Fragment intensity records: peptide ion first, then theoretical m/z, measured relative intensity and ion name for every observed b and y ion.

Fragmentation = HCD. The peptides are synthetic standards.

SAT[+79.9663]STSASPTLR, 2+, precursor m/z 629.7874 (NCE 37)
159.0764   19 [b(2)+]
175.1190   20 [y(1)+]
288.2030   3 [y(2)+]
340.0904   6 [b(3)+]
389.2507   3 [y(3)+]
486.3035   45 [y(4)+]
573.3355   55 [y(5)+]
644.3726   51 [y(6)+]
731.4046   100 [y(7)+]
832.4523   56 [y(8)+]
919.4843   38 [y(9)+]

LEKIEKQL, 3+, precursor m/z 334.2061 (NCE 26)
132.1019   26 [y(1)+]
243.1339   25 [b(2)+]
260.1605   20 [y(2)+]
371.2289   45 [b(3)+]
379.7422   48 [y(6)++]
388.2554   21 [y(3)+]
435.2582   100 [b(7)++]
444.2635   61 [y(7)++]
517.2980   24 [y(4)+]
613.3555   12 [b(5)+]
630.3821   41 [y(5)+]

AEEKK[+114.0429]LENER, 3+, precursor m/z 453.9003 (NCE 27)
175.1190   6 [y(1)+]
201.0870   37 [b(2)+]
304.1616   4 [y(2)+]
330.1296   2 [b(3)+]
330.6692   2 [y(5)++]
350.6848   3 [b(5)++]
407.2269   3 [b(6)++]
418.2045   28 [y(3)+]
451.7382   4 [y(6)++]
471.7482   3 [b(7)++]
515.7856   23 [y(7)++]
547.2471   39 [y(4)+]
580.3069   100 [y(8)++]
593.2910   2 [b(9)++]
644.8282   41 [y(9)++]
660.3311   19 [y(5)+]
700.3624   2 [b(5)+]
902.4690   9 [y(6)+]

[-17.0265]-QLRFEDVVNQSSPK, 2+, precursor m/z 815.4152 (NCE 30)
147.1128   10 [y(1)+]
225.1234   1 [b(2)+]
244.1656   100 [y(2)+]
331.1976   27 [y(3)+]
381.2245   4 [b(3)+]
418.2296   11 [y(4)+]
436.2191   2 [b(7)++]
485.7533   4 [b(8)++]
528.2929   2 [b(4)+]
542.7747   2 [b(9)++]
546.2882   6 [y(5)+]
606.8040   5 [b(10)++]
625.3066   1 [y(11)++]
650.3200   3 [b(11)++]
657.3355   8 [b(5)+]
660.3311   11 [y(6)+]
742.3624   1 [b(13)++]
759.3995   7 [y(7)+]
772.3624   38 [b(6)+]
858.4680   17 [y(8)+]
871.4308   22 [b(7)+]
970.4993   30 [b(8)+]
973.4949   6 [y(9)+]
1084.5422   17 [b(9)+]
1102.5375   3 [y(10)+]
1212.6007   10 [b(10)+]
1249.6060   2 [y(11)+]
1299.6328   10 [b(11)+]
1386.6648   42 [b(12)+]

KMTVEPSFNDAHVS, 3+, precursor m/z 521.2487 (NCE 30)
106.0499   14 [y(1)+]
205.1183   5 [y(2)+]
207.1108   2 [y(4)++]
260.1427   5 [b(2)+]
295.1544   5 [b(5)++]
321.6457   4 [y(6)++]
342.1772   19 [y(3)+]
343.6807   4 [b(6)++]
361.1904   6 [b(3)+]
387.1967   4 [b(7)++]
395.1799   10 [y(7)++]
413.2143   20 [y(4)+]
460.2588   32 [b(4)+]
487.2223   44 [y(9)++]
528.2413   28 [y(5)+]
589.3014   100 [b(5)+]
642.2842   62 [y(6)+]
773.3862   49 [b(7)+]
789.3526   35 [y(7)+]
876.3846   22 [y(8)+]
920.4546   7 [b(8)+]
973.4374   10 [y(9)+]

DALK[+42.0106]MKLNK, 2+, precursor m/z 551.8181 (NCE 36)
147.1128   37 [y(1)+]
187.0713   72 [b(2)+]
261.1557   56 [y(2)+]
300.1554   23 [b(3)+]
374.2398   46 [y(3)+]
402.2440   32 [y(6)++]
458.7860   42 [y(7)++]
470.2609   31 [b(4)+]
494.3046   15 [y(8)++]
502.3347   34 [y(4)+]
601.3014   7 [b(5)+]
633.3752   91 [y(5)+]
803.4808   100 [y(6)+]
842.4804   15 [b(7)+]
916.5648   30 [y(7)+]
956.5234   7 [b(8)+]

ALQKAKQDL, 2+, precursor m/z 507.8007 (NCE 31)
132.1019   12 [y(1)+]
185.1284   56 [b(2)+]
247.1288   23 [y(2)+]
313.1870   20 [b(3)+]
351.7109   3 [y(6)++]
375.1874   14 [y(3)+]
384.7400   14 [b(7)++]
415.7402   28 [y(7)++]
441.2820   6 [b(4)+]
442.2534   50 [b(8)++]
472.2822   39 [y(8)++]
503.2824   27 [y(4)+]
512.3191   24 [b(5)+]
574.3195   49 [y(5)+]
640.4141   14 [b(6)+]
702.4145   100 [y(6)+]
768.4727   14 [b(7)+]
830.4730   51 [y(7)+]
883.4996   9 [b(8)+]

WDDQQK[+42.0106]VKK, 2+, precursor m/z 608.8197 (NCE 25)
147.1128   33 [y(1)+]
275.2078   25 [y(2)+]
302.1135   14 [b(2)+]
374.2762   10 [y(3)+]
400.7531   12 [y(6)++]
417.1405   27 [b(3)+]
458.2665   100 [y(7)++]
515.7800   41 [y(8)++]
544.3817   12 [y(4)+]
545.1990   3 [b(4)+]
672.4403   14 [y(5)+]
673.2576   5 [b(5)+]
800.4988   34 [y(6)+]
843.3632   5 [b(6)+]
915.5258   43 [y(7)+]
942.4316   23 [b(7)+]
1030.5527   36 [y(8)+]
1070.5265   11 [b(8)+]

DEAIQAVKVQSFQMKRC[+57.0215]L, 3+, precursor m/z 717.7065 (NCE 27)
132.1019   6 [y(1)+]
245.0768   67 [b(2)+]
316.1139   100 [b(3)+]
429.1980   17 [b(4)+]
576.3286   11 [y(4)+]
648.8312   11 [y(10)++]
707.3691   11 [y(5)+]
712.8787   28 [y(11)++]
762.4129   33 [y(12)++]
797.9315   72 [y(13)++]
835.4277   11 [y(6)+]
861.9608   100 [y(14)++]
918.5027   33 [y(15)++]
930.4935   11 [b(16)++]
954.0213   28 [y(16)++]
954.5255   33 [b(9)+]
1069.5281   11 [y(8)+]
1197.5867   6 [y(9)+]

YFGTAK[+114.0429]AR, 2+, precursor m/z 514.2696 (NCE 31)
175.1190   9 [y(1)+]
246.1561   2 [y(2)+]
280.1692   2 [y(4)++]
311.1390   9 [b(2)+]
432.7379   3 [y(7)++]
488.2939   9 [y(3)+]
559.3311   12 [y(4)+]
660.3787   11 [y(5)+]
717.4002   100 [y(6)+]
864.4686   21 [y(7)+]

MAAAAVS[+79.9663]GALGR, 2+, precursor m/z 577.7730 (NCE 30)
175.1190   35 [y(1)+]
203.0849   81 [b(2)+]
232.1404   23 [y(2)+]
274.1220   100 [b(3)+]
345.1591   46 [b(4)+]
345.2245   16 [y(3)+]
405.6971   21 [y(8)++]
416.1962   23 [b(5)+]
441.2157   11 [y(9)++]
473.2831   31 [y(5)+]
476.7342   12 [y(10)++]
640.2814   60 [y(6)+]
739.3499   11 [y(7)+]
810.3870   41 [y(8)+]
881.4241   39 [y(9)+]
952.4612   35 [y(10)+]
1023.4983   13 [y(11)+]

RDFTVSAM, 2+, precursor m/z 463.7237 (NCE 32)
150.0583   100 [y(1)+]
221.0954   25 [y(2)+]
260.6294   1 [b(4)++]
272.1353   5 [b(2)+]
308.1275   3 [y(3)+]
353.6796   2 [b(6)++]
419.2037   8 [b(3)+]
520.2514   45 [b(4)+]
619.3198   29 [b(5)+]
706.3519   46 [b(6)+]
777.3890   31 [b(7)+]

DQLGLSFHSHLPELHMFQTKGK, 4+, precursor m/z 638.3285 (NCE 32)
147.1128   19 [y(1)+]
204.1343   31 [y(2)+]
244.0928   100 [b(2)+]
332.2292   8 [y(3)+]
357.1768   8 [b(3)+]
488.7553   22 [y(8)++]
545.2973   23 [y(9)++]
561.3355   7 [y(5)+]
597.3104   8 [y(15)+++]
609.8186   8 [y(10)++]
646.3332   15 [y(16)+++]
658.3450   37 [y(11)++]
675.3439   27 [y(17)+++]
708.4039   22 [y(6)+]
713.0386   15 [y(18)+++]
714.8870   7 [y(12)++]
732.0457   81 [y(19)+++]
769.7404   56 [y(20)+++]
783.4165   11 [y(13)++]
826.9325   23 [y(14)++]
839.4444   34 [y(7)+]
895.4620   17 [y(15)++]
976.5033   18 [y(8)+]
1012.5122   7 [y(17)++]
1218.6300   12 [y(10)+]
1315.6827   15 [y(11)+]